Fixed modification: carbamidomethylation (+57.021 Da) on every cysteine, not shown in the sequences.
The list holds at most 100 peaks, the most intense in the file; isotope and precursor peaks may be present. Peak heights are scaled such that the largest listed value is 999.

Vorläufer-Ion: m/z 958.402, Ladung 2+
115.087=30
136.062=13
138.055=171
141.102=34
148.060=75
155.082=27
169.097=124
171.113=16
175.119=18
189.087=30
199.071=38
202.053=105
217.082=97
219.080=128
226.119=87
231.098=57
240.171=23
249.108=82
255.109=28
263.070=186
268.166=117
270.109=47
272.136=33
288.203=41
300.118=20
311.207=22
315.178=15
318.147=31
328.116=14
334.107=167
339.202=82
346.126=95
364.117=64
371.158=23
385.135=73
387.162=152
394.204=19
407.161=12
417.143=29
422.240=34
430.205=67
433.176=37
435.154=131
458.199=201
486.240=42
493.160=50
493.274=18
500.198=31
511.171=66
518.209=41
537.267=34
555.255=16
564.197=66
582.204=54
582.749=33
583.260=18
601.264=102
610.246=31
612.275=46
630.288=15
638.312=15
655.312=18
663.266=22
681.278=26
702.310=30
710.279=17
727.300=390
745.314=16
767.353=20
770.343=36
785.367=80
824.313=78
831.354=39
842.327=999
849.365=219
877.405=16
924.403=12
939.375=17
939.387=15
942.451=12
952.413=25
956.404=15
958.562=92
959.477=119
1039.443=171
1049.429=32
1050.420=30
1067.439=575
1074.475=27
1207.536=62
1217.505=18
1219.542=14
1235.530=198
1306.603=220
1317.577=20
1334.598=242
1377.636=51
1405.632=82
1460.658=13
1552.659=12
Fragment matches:
- 148.060: y1 +E
- 249.108: y2 +T
- 511.171: y4 +M(ox)D
- 582.204: y5 +A
- 681.278: y6 +V
- 849.365: y8 +PA
- 1074.475: y10 +PQ
- 272.136: b2 +DR
- 387.162: b3 +D
- 458.199: b4 +A
- 555.255: b5 +P
- 612.275: b6 +G
- 727.300: b7 +D
- 842.327: b8 +D
- 939.375: b9 +P
- 1067.439: b10 +Q
- 582.749: b11^2 +P
- 1235.530: b12 +A
- 1334.598: b13 +V
- 1405.632: b14 +A
- 1552.659: b15 +M(ox)
- 231.098: y2-H2O
- 346.126: y3-H2O
- 493.160: y4-H2O
- 518.209: y5-CH4SO
- 564.197: y5-H2O
- 663.266: y6-H2O
- 785.367: y8-CH4SO
- 831.354: y8-H2O
- 255.109: b2-NH3
- 710.279: b7-NH3
- 824.313: b8-H2O
- 1049.429: b10-H2O
- 1050.420: b10-NH3
- 1317.577: b13-NH3
- 430.205: a4
- 1039.443: a10
- 1207.536: a12
- 1306.603: a13
- 1377.636: a14
- 141.102: internal AP-CO
- 155.082: internal PG
- 169.097: internal AP
- 171.113: internal AV
- 189.087: internal DT-CO
- 199.071: internal DT-H2O
- 217.082: internal DT
- 219.080: internal AM(ox)
- 226.119: internal PQ
- 263.070: internal M(ox)D
- 268.166: internal PAV
- 270.109: internal PGD
- 318.147: internal VAM(ox)
- 328.116: internal DDP
- 334.107: internal AM(ox)D
- 339.202: internal PAVA
- 364.117: internal M(ox)DT
- 385.135: internal PGDD
- 433.176: internal VAM(ox)D
- 435.154: internal AM(ox)DT
- 486.240: internal PAVAM(ox)
- 493.274: internal PQPAV
- 601.264: internal PAVAM(ox)D
- 610.246: internal PGDDPQ
Candidate: DRDAPGDDPQPAVAM(ox)DTE [high, 99%]
PTMs: oxidation on M15
Formula: C76H118N22O34S
Monoisotopic mass: 1914.7902 Da
Intensity explained: 85%
Bond coverage: 16 of 17
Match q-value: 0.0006
Precursor neutral mass: 1914.789 Da
Order not shown by the fragments: D1-R2

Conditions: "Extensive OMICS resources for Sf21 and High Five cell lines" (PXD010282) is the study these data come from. The study's record names Spodoptera frugiperda and Trichoplusia ni. The sample: strain: Sf21; material: cells; extract: tryptic peptides, high pH reversed-phase prefractionated; method: MaxQuant Andromeda peak list, HCD FTMS. Protein digestion was performed with trypsin. These are deconvoluted peaks, so an ion of higher charge, the precursor included, can appear at its 1+ m/z.